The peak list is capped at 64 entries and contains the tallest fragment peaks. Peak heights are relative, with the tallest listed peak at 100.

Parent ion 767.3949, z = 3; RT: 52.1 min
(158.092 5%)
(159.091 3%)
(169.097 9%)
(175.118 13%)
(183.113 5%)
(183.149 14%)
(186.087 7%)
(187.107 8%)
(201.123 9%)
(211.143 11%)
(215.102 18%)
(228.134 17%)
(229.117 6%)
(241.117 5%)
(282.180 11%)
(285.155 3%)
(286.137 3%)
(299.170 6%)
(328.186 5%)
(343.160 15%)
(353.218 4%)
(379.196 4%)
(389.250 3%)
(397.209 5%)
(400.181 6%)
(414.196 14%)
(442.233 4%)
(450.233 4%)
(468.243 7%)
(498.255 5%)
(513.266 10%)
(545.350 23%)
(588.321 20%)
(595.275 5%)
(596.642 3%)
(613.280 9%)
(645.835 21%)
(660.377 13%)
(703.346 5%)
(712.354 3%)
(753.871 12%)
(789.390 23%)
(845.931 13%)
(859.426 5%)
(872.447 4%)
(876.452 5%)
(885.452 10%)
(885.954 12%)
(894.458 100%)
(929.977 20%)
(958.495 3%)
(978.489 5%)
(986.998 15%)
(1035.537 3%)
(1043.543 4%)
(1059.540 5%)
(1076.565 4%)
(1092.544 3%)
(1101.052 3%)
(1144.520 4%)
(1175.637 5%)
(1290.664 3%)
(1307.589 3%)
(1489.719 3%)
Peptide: VDLNAPLATDDVTVTDDTRLR 99%
Mods: none | Mass error: -1.2 ppm | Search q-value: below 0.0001 | Precursor neutral mass: 2299.163 Da | Order not shown by the fragments: T13-V14, T15-D16, T18-L20
Annotated peaks: [(158.092, "y1-NH3"), (169.097, "AP internal"), (175.118, "y1"), (183.113, "VT-H2O internal"), (183.149, "PL-CO internal"), (186.087, "NA internal"), (187.107, "a2"), (201.123, "VT internal"), (211.143, "PL internal"), (215.102, "b2"), (228.134, "LN internal"), (229.117, "DL internal"), (282.180, "APL internal"), (299.170, "LNA internal"), (328.186, "b3"), (343.160, "DLN internal"), (353.218, "APLA internal"), (414.196, "DLNA internal"), (442.233, "b4"), (498.255, "PLATD internal"), (513.266, "b5"), (545.350, "y4"), (588.321, "y10++"), (613.280, "PLATDD internal"), (645.835, "y11++"), (660.377, "y5"), (703.346, "y12++"), (753.871, "y13++"), (789.390, "y14++"), (845.931, "y15++"), (859.426, "y7-NH3"), (876.452, "y7"), (885.452, "y16-H2O++"), (885.954, "y16-H2O++ iso1"), (894.458, "y16++"), (929.977, "y17++"), (958.495, "y8-NH3"), (978.489, "y18-NH3++"), (986.998, "y18++"), (1043.543, "y19++"), (1059.540, "y9-NH3"), (1076.565, "y9"), (1092.544, "y20-NH3++"), (1101.052, "y20++"), (1175.637, "y10"), (1290.664, "y11"), (1489.719, "y13-NH3")]

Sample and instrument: Sample source (organism): Phaeodactylum tricornutum. Sample details: material: cells. The sample was digested using trypsin. The mass spectrometer was Q Exactive Plus.